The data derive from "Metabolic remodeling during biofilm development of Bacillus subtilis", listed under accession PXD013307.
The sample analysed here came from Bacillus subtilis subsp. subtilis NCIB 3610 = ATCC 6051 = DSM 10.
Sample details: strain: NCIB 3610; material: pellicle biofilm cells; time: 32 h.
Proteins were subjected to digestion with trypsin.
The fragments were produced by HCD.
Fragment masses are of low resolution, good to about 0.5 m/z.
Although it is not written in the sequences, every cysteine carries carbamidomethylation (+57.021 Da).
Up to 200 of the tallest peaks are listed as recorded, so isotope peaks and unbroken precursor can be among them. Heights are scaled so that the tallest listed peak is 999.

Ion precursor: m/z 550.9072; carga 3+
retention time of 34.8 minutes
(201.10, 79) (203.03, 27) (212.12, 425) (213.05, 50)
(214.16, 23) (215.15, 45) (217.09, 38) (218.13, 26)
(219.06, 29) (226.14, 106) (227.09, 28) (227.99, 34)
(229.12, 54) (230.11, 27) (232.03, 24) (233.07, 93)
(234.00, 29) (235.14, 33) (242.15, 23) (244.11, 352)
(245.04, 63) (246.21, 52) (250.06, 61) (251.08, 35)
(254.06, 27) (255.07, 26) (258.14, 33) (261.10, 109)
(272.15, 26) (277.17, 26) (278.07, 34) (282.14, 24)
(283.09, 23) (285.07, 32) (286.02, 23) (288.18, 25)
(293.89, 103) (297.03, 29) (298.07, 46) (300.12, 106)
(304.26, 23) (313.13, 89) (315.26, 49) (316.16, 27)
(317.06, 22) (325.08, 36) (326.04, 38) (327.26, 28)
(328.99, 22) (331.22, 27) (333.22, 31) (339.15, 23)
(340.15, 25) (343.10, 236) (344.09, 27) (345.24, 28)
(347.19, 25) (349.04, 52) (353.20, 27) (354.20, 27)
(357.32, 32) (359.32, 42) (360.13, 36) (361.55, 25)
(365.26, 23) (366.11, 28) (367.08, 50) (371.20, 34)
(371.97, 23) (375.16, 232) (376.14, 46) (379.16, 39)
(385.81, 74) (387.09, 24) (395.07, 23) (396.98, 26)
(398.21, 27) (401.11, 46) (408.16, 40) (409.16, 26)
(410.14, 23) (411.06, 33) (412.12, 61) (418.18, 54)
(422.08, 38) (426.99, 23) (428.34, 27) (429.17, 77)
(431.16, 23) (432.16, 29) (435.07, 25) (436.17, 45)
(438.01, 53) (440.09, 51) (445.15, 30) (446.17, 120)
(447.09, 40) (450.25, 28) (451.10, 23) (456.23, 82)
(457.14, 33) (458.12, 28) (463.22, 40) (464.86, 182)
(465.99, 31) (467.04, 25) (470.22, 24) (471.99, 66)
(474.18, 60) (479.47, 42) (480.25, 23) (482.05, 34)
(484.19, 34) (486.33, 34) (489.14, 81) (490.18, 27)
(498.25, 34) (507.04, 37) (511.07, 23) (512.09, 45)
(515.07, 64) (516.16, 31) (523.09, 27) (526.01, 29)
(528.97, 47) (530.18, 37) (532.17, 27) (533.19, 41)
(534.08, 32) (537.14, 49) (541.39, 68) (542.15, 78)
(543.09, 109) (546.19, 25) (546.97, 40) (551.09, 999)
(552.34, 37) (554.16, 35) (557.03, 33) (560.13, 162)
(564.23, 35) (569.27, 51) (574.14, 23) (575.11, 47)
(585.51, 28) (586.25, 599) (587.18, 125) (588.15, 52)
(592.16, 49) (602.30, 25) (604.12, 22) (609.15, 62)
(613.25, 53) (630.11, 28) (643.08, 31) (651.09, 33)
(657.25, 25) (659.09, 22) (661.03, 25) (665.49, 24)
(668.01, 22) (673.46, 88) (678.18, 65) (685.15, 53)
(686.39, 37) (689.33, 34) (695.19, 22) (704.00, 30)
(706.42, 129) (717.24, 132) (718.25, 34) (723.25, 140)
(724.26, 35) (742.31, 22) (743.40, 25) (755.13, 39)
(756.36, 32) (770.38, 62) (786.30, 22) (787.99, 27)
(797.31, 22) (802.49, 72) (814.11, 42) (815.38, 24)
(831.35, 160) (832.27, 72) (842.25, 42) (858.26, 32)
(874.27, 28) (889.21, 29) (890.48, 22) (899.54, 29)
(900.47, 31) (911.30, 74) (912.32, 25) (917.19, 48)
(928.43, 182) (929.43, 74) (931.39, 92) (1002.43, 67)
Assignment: MENANYPNMPNMPK
Conf.: confident, 99%
Modifications: none | Calculated mass: 1649.7000 Da | Share of listed intensity explained: 28% | Cleavages seen: 10 of 13 | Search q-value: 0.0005 | Precursor neutral mass: 1649.700 Da | Cleavage: one end was not made by the enzyme | Residues whose order the peaks leave open: M1-E2, N3-A4, P13-K14
Ion assignments: 226.14 -> y2-H2O | 233.07 -> a2 | 244.11 -> y2 | 261.10 -> b2 | 375.16 -> y3 | 376.14 -> y3+i | 418.18 -> a4 | 446.17 -> b4 | 447.09 -> b4+i | 464.86 -> y8^2 | 489.14 -> y4 | 490.18 -> y4+i | 542.15 -> b5-H2O | 560.13 -> b5 | 569.27 -> y5-NH3 | 586.25 -> y5 | 587.18 -> y5+i | 717.24 -> y6 | 718.25 -> y6+i | 723.25 -> b6 | 724.26 -> b6+i | 831.35 -> y7 | 832.27 -> y7+i | 928.43 -> y8 | 929.43 -> y8+i